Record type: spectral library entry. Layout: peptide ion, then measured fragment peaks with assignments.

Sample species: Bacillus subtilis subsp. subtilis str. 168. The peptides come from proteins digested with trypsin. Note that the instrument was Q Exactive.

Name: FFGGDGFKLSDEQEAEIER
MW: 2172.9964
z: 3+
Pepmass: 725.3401
120.0812 100 "imm(F)" | 129.1026 18 |
136.0760 9 | 143.1185 7 |
147.1131 5 | 171.1132 9 |
175.1192 7 "y1" | 183.1494 4 |
185.1653 8 | 192.0690 15 |
210.3311 5 | 211.1437 6 |
213.1600 6 | 224.0411 9 |
228.1337 3 | 267.1494 48 "a2" |
272.1594 3 | 295.1443 9 "b2" |
304.1618 3 "y2" | 376.2216 3 |
406.1718 5 | 417.2455 4 "y3" |
546.2912 3 "y4" | 617.3269 10 "y5" |
675.3444 4 | 746.3715 9 "y6" |
809.8593 3 | 874.4337 4 "y7" |
977.4681 4 | 1064.5428 4 |
1205.5321 15 "y10" | 1239.5992 3 |
1318.6195 7 "y11" | 1319.6068 5 |
1446.7076 9 "y12" | 1650.8000 5 "y14" |
1861.8466 6 "y17-H2O" | 1879.8683 41 "y17" |
2026.9362 9 "y18" | 2057.0710 6
ID confidence: 99%

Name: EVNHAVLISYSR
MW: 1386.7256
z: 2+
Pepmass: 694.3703
110.0719 18 "imm(H)" | 129.1027 7 |
175.1192 4 "y1" | 192.0697 4 |
201.1240 6 "a2" | 211.9868 15 |
224.0412 100 | 224.1496 4 |
226.0377 24 | 244.0228 18 |
245.0208 17 | 252.1098 7 |
264.0043 50 | 266.0007 14 |
282.0141 20 | 284.0101 10 |
286.2666 4 | 415.9976 11 |
434.2080 5 | 512.2495 4 "y4" |
523.2784 6 | 551.2568 12 "b5" |
625.3300 8 "y5" | 738.4205 11 "y6" |
812.1985 4 | 837.4777 18 "y7" |
838.4943 12 | 908.5150 25 "y8"
ID confidence: 99%